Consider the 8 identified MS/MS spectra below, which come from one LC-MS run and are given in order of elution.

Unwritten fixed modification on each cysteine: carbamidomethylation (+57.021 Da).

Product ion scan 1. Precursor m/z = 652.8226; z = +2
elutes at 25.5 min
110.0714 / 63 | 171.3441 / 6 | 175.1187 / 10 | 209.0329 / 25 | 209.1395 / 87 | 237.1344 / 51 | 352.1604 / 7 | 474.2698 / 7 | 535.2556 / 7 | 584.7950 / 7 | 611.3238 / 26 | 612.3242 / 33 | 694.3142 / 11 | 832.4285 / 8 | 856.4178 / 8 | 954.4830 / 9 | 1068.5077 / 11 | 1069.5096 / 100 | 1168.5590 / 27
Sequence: HVDVQDHGLER
Certainty: 99%
Other contenders: none found
Interpreted peaks: a2 209.1395 | Imm-H 110.0714 | b2 237.1344 | y5 611.3238 | y9 1068.5077 | b6 694.3142 | y1 175.1187 | b3 352.1604 | y4 474.2698

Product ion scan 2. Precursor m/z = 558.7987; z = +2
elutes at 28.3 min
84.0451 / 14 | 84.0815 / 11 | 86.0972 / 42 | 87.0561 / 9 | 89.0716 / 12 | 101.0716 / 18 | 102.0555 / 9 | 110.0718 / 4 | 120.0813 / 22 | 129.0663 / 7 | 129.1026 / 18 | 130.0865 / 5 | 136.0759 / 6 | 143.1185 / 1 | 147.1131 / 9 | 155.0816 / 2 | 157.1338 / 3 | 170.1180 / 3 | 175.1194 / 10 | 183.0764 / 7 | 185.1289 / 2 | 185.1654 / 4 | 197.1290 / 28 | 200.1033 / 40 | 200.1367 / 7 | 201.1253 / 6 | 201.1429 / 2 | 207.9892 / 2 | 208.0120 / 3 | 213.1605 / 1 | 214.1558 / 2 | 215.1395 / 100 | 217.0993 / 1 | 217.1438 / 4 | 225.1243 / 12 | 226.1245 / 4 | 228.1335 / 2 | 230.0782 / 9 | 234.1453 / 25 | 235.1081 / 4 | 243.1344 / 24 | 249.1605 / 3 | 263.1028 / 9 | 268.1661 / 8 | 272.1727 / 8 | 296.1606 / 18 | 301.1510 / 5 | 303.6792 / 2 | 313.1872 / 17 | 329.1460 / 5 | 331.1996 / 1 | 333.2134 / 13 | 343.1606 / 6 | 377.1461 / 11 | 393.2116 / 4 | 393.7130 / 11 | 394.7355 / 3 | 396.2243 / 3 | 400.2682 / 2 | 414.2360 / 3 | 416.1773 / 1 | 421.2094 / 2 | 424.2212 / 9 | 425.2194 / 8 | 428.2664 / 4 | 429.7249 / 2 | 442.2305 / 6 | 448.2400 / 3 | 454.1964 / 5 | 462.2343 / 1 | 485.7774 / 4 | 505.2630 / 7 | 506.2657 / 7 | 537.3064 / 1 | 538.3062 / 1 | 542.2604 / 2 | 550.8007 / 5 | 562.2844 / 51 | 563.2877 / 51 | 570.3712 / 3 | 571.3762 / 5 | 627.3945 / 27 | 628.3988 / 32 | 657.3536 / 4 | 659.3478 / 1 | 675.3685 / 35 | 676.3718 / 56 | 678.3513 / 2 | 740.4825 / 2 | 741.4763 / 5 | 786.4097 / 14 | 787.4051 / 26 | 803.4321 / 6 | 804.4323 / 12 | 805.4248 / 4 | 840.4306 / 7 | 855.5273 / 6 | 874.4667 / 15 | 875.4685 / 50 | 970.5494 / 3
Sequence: EIAQLGGDVSK
Certainty: 99%
Other contenders: none found
Interpreted peaks: a2 215.1395 | y6 562.2844 | Imm-L/I 86.0972 | y7 675.3685 | y2 234.1453 | b2 243.1344 | Imm-Q 101.0716 | b3-H2O 296.1606 | y1-H2O 129.1026 | internal-IAQ 313.1872 | y9 874.4667 | Imm-E-H2O 84.0451 | y3 333.2134 | b2-H2O 225.1243 | Imm-K-NH3 84.0815 | internal-GGD 230.0782 | b4-H2O 424.2212 | y1 147.1131 | a1 102.0555 | y5 505.2630 | b4 442.2305 | internal-LGGD 343.1606 | y8 803.4321 | internal-GGDV 329.1460 | y1-NH3 130.0865 | y8-H2O++ 393.2116 | y7-H2O 657.3536 | a4 414.2360 | y4 448.2400 | internal-LGG 228.1335 | b5-H2O 537.3064

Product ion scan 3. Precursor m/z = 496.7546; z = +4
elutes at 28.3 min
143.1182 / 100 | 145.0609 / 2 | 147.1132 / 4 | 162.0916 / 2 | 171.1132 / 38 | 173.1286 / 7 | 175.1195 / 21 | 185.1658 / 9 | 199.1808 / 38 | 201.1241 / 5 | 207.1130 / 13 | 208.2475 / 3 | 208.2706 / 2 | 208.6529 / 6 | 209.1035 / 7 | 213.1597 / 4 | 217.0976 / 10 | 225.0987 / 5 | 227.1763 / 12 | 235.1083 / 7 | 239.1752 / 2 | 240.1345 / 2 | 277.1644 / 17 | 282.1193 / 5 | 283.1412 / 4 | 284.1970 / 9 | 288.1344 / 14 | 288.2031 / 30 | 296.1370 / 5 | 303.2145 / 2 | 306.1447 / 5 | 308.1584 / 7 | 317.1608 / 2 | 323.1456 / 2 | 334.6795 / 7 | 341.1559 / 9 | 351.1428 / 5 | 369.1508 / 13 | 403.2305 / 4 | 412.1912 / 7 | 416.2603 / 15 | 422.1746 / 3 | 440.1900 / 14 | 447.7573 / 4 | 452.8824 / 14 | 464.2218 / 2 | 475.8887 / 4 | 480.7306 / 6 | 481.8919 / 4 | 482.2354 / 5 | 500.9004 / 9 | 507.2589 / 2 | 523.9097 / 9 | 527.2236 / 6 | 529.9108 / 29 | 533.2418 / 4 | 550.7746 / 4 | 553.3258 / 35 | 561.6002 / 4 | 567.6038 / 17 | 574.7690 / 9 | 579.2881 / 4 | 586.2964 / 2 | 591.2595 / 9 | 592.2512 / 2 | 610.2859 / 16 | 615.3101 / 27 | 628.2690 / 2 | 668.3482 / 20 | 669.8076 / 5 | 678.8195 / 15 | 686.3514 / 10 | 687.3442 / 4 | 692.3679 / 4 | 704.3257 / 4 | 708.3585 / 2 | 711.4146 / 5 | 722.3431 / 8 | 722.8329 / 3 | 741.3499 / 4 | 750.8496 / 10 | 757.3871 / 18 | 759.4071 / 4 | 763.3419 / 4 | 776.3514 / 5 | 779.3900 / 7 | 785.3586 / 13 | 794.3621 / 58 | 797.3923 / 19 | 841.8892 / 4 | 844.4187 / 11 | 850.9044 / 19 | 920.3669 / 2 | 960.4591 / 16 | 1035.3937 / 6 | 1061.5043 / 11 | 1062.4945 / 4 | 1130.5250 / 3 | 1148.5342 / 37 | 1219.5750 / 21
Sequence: AVILSGSHASTYEDHQLR
Certainty: 99%
Other contenders: none found
Interpreted peaks: a2 143.1182 | y14++ 794.3621 | b2 171.1132 | internal-IL-CO 199.1808 | y9 1148.5342 | y4 553.3258 | y2 288.2031 | y14+++ 529.9108 | y1 175.1195 | y10 1219.5750 | y5 668.3482 | y15++ 850.9044 | y6 797.3923 | y4++ 277.1644 | y15+++ 567.6038 | y10++ 610.2859 | y7 960.4591 | y3 416.2603 | y11++ 678.8195 | y11+++ 452.8824 | y14-H2O++ 785.3586 | internal-SGSH 369.1508 | internal-IL 227.1763 | y8 1061.5043 | y13++ 750.8496 | b3 284.1970 | internal-VI-CO 185.1658 | y13+++ 500.9004 | y9++ 574.7690 | y5++ 334.6795 | internal-HA 209.1035 | internal-LS-CO 173.1286 | y7++ 480.7306 | internal-SH 225.0987 | internal-SHA 296.1370 | internal-LS 201.1241 | y11-H2O++ 669.8076 | internal-GSH 282.1193 | y12+++ 481.8919 | internal-VI 213.1597 | y9-H2O 1130.5250 | internal-SG 145.0609

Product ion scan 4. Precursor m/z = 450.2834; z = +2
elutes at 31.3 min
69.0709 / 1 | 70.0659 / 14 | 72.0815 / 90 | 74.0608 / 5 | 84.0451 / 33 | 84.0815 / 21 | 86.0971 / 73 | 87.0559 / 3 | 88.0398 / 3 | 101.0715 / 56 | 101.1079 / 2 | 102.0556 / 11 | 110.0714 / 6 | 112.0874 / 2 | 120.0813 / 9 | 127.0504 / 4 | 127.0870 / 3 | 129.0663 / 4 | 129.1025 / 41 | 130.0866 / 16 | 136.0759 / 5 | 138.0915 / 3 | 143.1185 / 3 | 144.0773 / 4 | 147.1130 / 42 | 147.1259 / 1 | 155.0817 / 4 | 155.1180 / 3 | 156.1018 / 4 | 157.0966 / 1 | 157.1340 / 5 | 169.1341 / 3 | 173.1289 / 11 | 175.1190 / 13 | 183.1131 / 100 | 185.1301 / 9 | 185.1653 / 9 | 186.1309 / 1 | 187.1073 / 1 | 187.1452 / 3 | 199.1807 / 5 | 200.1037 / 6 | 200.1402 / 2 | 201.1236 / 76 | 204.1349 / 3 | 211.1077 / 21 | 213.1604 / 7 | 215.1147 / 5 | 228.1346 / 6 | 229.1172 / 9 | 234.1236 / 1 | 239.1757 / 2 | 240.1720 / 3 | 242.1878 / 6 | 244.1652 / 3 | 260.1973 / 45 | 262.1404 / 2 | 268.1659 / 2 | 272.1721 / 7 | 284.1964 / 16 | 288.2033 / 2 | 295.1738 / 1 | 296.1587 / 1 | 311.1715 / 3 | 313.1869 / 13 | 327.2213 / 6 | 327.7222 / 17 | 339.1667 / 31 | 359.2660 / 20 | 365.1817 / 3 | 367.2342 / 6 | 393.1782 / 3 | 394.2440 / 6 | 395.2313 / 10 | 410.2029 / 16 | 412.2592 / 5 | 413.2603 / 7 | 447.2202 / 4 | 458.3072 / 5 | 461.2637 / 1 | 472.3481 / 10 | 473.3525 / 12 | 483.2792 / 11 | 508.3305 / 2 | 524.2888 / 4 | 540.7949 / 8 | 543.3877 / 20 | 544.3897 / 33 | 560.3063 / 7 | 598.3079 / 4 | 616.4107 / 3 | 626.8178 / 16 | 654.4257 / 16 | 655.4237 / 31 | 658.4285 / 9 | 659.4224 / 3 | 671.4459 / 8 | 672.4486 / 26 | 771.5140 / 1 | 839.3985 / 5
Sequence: EVQALVLK
Certainty: 99%
Other contenders: none found
Interpreted peaks: Imm-V 72.0815 | a2 201.1236 | Imm-L/I 86.0971 | Imm-Q 101.0715 | y2 260.1973 | y1 147.1130 | y1-H2O 129.1025 | Imm-E-H2O 84.0451 | b3-H2O 339.1667 | b2-H2O 211.1077 | Imm-K-NH3 84.0815 | y5 543.3877 | y3 359.2660 | y1-NH3 130.0866 | internal-ALV 284.1964 | y6-NH3 654.4257 | b4-H2O 410.2029 | internal-QAL 313.1869 | a1 102.0556 | y4 472.3481 | b2 229.1172 | internal-AL 185.1301 | internal-LV-CO 185.1653 | y6 671.4459 | internal-LV 213.1604 | internal-VQ 228.1346 | y2-H2O 242.1878 | internal-QA 200.1037 | internal-VQAL 412.2592 | internal-AL-CO 157.1340 | internal-VQ-CO 200.1402 | Imm-K 101.1079

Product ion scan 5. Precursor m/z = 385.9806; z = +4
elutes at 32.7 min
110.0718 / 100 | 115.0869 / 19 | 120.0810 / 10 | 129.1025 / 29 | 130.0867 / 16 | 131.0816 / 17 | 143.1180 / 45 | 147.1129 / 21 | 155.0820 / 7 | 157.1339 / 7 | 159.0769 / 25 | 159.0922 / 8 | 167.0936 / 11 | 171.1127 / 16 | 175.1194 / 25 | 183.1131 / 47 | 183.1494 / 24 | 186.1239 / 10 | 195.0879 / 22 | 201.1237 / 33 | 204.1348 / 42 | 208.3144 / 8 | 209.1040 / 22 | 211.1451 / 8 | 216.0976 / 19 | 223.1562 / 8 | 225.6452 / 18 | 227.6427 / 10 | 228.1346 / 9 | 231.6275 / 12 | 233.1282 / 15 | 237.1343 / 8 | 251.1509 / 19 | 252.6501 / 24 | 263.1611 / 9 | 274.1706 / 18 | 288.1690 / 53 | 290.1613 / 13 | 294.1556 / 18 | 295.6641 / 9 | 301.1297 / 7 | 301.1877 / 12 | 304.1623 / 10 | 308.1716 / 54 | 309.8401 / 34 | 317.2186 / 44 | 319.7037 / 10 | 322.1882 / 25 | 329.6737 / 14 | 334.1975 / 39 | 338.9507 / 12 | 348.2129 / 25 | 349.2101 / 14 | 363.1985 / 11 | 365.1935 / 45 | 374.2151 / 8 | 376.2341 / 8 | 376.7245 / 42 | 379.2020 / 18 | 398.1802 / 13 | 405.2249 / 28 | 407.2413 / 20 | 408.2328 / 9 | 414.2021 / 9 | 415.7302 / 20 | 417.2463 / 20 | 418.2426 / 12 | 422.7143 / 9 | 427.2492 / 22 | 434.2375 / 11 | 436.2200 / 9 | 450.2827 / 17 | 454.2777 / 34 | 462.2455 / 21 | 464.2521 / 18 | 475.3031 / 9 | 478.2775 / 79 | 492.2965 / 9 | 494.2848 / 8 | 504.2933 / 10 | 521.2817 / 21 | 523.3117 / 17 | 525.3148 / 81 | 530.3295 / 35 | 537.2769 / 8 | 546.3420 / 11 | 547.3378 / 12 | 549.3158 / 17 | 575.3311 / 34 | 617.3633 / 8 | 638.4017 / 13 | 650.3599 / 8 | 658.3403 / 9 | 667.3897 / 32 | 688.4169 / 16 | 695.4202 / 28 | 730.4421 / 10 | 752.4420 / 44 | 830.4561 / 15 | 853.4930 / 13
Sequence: IGHVAPLTGGIAHLGK
Certainty: 99%
Other contenders: none found
Interpreted peaks: Imm-H 110.0718 | y5 525.3148 | b5 478.2775 | b3 308.1716 | b6++ 288.1690 | internal-GHVA 365.1935 | a2 143.1180 | y3 317.2186 | y8 752.4420 | y2 204.1348 | y8++ 376.7245 | y4 454.2777 | b6 575.3311 | y1-H2O 129.1025 | y7 695.4202 | internal-HVAP 405.2249 | y7++ 348.2129 | internal-IAH 322.1882 | internal-TG 159.0769 | internal-PL-CO 183.1494 | internal-GH 195.0879 | internal-AH 209.1040 | y9++ 427.2492 | y1 147.1129 | b4 407.2413 | internal-HL 251.1509 | internal-TGG 216.0976 | internal-GHV 294.1556 | internal-TG-CO 131.0816 | a5 450.2827 | y11-H2O++ 523.3117 | y1-NH3 130.0867 | b2 171.1127 | b7 688.4169 | y6 638.4017 | y9 853.4930 | b3-H2O 290.1613 | y9-H2O++ 418.2426 | a6 547.3378 | internal-GH-CO 167.0936 | y4++ 227.6427 | y6++ 319.7037 | y2-H2O 186.1239 | internal-GGI 228.1346 | y5++ 263.1611 | internal-HV 237.1343 | internal-PL 211.1451 | internal-HL-CO 223.1562

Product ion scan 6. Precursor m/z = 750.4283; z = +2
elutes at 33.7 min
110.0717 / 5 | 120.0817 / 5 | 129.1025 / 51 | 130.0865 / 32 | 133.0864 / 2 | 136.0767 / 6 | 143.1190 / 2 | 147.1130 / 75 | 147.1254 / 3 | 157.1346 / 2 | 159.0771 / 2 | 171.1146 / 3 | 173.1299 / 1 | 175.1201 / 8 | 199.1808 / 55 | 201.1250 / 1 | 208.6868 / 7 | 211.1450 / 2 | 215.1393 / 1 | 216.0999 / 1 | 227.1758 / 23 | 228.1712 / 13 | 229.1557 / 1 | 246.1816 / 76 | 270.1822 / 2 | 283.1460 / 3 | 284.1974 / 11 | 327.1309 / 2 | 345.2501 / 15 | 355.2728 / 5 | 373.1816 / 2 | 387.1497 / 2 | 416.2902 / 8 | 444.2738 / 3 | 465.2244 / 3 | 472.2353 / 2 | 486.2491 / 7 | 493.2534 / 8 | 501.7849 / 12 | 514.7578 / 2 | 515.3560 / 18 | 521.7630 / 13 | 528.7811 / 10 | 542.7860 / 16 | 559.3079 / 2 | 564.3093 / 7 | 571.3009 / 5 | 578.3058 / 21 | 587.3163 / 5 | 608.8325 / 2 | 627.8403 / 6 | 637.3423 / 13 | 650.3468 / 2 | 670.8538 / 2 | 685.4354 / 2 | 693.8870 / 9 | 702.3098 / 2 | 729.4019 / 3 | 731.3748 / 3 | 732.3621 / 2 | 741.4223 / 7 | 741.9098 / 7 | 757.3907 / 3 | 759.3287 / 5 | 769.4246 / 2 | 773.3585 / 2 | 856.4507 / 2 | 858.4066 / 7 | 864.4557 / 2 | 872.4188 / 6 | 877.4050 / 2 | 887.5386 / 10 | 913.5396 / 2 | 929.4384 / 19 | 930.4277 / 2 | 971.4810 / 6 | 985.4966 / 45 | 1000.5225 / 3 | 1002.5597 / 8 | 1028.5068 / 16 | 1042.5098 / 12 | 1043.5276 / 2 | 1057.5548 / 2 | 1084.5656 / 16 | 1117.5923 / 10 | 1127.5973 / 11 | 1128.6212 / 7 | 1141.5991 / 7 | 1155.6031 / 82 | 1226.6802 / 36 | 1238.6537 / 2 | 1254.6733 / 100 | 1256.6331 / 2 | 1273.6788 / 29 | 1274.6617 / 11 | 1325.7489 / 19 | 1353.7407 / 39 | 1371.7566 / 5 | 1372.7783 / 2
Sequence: LIGVDDRTDVAVVK
Certainty: 99%
Other contenders: none found
Interpreted peaks: b12 1254.6733 | b11 1155.6031 | y2 246.1816 | y1 147.1130 | a2 199.1808 | y1-H2O 129.1025 | b9 985.4966 | b13 1353.7407 | a12 1226.6802 | y1-NH3 130.0865 | y12 1273.6788 | b2 227.1758 | b11++ 578.3058 | a13 1325.7489 | y5 515.3560 | b10 1084.5656 | b10++ 542.7860 | y3 345.2501 | y12++ 637.3423 | y2-H2O 228.1712 | y9++ 501.7849 | b3 284.1974 | y8 887.5386 | y10 1117.5923 | y13++ 693.8870 | y9 1002.5597 | b9++ 493.2534 | y4 416.2902 | p-H2O++ 741.4223 | p-NH3++ 741.9098 | b12++ 627.8403 | internal-IG 171.1146 | y8++ 444.2738 | internal-IG-CO 143.1190 | internal-IGV 270.1822 | internal-DRT 373.1816 | b7 769.4246 | internal-GVDD 387.1497 | y11++ 608.8325 | y2-NH3 229.1557

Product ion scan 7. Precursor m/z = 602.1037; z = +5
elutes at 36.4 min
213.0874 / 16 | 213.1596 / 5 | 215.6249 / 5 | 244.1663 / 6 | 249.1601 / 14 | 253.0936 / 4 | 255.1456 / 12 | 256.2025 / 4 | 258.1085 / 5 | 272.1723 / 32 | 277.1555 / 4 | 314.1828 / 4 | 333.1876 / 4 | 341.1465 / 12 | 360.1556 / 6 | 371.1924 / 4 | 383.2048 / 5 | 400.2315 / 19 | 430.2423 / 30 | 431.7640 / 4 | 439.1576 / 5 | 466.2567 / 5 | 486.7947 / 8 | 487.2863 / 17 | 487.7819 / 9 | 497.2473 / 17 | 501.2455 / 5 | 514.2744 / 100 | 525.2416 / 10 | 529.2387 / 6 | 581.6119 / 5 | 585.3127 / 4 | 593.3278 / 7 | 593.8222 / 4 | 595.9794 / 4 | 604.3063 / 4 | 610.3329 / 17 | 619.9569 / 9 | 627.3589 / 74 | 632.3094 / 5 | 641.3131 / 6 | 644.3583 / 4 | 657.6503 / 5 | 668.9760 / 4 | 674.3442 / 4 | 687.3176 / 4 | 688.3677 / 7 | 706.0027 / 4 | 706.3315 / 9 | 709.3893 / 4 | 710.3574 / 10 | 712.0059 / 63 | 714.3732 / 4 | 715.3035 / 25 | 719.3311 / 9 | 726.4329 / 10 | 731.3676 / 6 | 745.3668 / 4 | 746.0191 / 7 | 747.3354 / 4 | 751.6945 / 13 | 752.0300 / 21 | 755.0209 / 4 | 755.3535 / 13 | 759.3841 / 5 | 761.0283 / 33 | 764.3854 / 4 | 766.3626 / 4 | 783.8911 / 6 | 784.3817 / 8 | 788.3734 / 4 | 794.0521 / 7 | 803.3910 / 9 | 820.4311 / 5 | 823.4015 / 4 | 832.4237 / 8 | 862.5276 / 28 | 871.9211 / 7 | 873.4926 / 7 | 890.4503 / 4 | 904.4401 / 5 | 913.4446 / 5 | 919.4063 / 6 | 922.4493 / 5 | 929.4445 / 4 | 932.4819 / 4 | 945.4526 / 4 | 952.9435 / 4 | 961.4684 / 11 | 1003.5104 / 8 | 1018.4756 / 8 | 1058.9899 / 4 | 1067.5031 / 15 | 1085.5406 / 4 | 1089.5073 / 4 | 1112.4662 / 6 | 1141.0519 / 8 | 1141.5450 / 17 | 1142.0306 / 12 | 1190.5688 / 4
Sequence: YLDHGEPGQDNSKRPLNPDFVLNQPR
Certainty: 90%
Other contenders: none found
Interpreted peaks: y4 514.2744 | y5 627.3589 | b19+++ 712.0059 | b20+++ 761.0283 | y2 272.1723 | b6 715.3035 | y3 400.2315 | y5-NH3 610.3329 | y4-NH3 497.2473 | internal-PD 213.0874 | b19++ 1067.5031 | a2 249.1601 | y2-NH3 255.1456 | internal-GEPG 341.1465 | b17++ 961.4684 | y6 726.4329 | b21+++ 794.0521 | y7 873.4926 | b17+++ 641.3131 | b10 1112.4662 | b4 529.2387 | internal-PDF 360.1556 | internal-VL 213.1596 | a4 501.2455 | internal-DHGE 439.1576 | y3-NH3 383.2048 | b16++ 904.4401 | internal-DH 253.0936 | y5++ 314.1828 | b2 277.1555 | b17-NH3++ 952.9435 | b21++ 1190.5688 | b19-NH3++ 1058.9899

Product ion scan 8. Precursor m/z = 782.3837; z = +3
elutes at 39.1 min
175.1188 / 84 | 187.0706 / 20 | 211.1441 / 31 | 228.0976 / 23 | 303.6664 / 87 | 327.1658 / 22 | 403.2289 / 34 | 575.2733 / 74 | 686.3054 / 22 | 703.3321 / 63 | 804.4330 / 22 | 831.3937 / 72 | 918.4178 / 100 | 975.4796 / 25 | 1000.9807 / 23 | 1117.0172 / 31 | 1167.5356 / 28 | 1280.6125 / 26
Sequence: IPVAVAHGEGYADFSQQGDIDR
Certainty: 90%
Other contenders: none found
Interpreted peaks: y8 918.4178 | y1 175.1188 | y5 575.2733 | y7 831.3937 | y6 703.3321 | y3 403.2289 | b2 211.1441 | b13 1280.6125 | y6-NH3 686.3054 | internal-GE 187.0706

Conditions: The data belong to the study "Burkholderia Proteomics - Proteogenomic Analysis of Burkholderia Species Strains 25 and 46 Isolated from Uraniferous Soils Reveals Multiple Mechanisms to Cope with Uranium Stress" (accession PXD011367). Sample species: Burkholderia sp. H5.7(2011). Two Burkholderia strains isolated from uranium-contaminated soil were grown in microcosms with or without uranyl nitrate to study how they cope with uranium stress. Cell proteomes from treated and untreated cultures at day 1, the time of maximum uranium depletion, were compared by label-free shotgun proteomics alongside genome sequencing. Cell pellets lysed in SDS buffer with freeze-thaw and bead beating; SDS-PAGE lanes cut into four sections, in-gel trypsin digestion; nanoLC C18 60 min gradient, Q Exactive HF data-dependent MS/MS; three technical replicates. Sample details: strain: SRS-46; genome: SAMN08567954; material: cells; treatment: untreated (no uranium); dose: 0 µM uranium; time: 1 day; medium: 4 M medium with 0.04% yeast extract. Proteolytic enzyme: trypsin.